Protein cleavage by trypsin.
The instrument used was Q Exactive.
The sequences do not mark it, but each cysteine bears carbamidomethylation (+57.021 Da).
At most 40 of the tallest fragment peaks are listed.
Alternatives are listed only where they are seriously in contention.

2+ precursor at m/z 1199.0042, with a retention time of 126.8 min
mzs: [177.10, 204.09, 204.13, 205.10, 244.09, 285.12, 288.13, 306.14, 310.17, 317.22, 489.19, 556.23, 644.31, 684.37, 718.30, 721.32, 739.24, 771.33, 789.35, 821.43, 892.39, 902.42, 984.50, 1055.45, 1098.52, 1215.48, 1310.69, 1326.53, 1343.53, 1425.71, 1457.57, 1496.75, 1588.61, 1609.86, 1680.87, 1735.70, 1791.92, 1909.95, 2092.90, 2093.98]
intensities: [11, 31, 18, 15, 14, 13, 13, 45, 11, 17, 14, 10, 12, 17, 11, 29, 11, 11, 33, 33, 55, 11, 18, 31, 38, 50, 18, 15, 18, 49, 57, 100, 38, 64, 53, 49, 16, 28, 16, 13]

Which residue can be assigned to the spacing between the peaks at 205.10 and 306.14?
The spacing of 101.04 matches threonine (T), whose residue mass is 101.05.

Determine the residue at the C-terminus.
That is lysine (K).

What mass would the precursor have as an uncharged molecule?
2395.994 Da [(m/z − 1.00728) × 2].

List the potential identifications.
GFTLDQFMNQCYGNCEDLGK
Confidence: near certain, 99%
Alternative assignments: none

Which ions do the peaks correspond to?
177.10  a(2)
204.13  y(2)
205.10  b(2)
244.09  internal DQ
288.13  b(3)-H2O
306.14  b(3)
317.22  y(3)
644.31  b(6)-H2O
721.32  y(6)
892.39  y(8)
1055.45  y(9)
1215.48  y(10)
1343.53  y(11)
1457.57  y(12)
1588.61  y(13)
1735.70  y(14)
Likely interfering peptide: SGSAADTQAIADIVNYHLNFYK, charge 2, m/z 1199.60; its peaks: y(2) 310.17, b(6) 489.19, y(5) 684.37, b(8) 718.30, y(6) 821.43, b(10) 902.42, y(10) 1310.69, y(11) 1425.71, y(12) 1496.75, y(14) 1680.87